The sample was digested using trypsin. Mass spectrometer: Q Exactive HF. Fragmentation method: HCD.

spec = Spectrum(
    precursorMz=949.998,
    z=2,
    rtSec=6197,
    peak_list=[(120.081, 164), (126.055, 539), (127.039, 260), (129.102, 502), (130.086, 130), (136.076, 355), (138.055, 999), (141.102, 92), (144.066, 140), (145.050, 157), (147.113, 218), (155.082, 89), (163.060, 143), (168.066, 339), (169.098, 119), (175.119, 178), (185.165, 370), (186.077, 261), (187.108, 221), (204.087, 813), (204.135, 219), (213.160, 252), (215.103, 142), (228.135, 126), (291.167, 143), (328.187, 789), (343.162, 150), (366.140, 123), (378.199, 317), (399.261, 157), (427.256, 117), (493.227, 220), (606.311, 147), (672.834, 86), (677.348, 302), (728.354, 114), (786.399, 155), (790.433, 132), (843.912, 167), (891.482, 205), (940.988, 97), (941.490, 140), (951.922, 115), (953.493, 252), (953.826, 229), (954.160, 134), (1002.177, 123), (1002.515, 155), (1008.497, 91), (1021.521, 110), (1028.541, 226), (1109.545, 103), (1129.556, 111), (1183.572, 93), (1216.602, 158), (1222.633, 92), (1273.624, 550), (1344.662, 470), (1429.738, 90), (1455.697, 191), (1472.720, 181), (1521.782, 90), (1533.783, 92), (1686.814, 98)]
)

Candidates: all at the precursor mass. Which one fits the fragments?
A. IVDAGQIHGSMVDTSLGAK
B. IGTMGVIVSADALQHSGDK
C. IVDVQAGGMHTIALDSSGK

Option C: IVDVQAGGMHTIALDSSGK.

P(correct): 0.99
What each peak is: 147.11 (y1); 204.14 (y2); 291.17 (y3); 378.20 (y4); 493.23 (y5); 606.31 (y6); 677.35 (y7); 790.43 (y8); 891.48 (y9); 1028.54 (y10); 1216.60 (y12); 1273.62 (y13); 1344.66 (y14); 672.83 (y14(2+)); 1472.72 (y15); 786.40 (y16(2+)); 1686.81 (y17); 843.91 (y17(2+)); 213.16 (b2); 328.19 (b3); 427.26 (b4); 1008.50 (b10); 1109.55 (b11); 1222.63 (b12); 1521.78 (b15); 129.10 (y1-H2O); 130.09 (y1-NH3); 187.11 (y2-NH3); 1455.70 (y15-NH3); 728.35 (y15-NH3(2+)); 185.17 (a2); 399.26 (a4); 940.99 (precursor-H2O(2+)); 215.10 (int(VD)); 228.14 (int(VQ)); 343.16 (int(DVQ)); 941.49 (precursor-H2O(2+) iso1)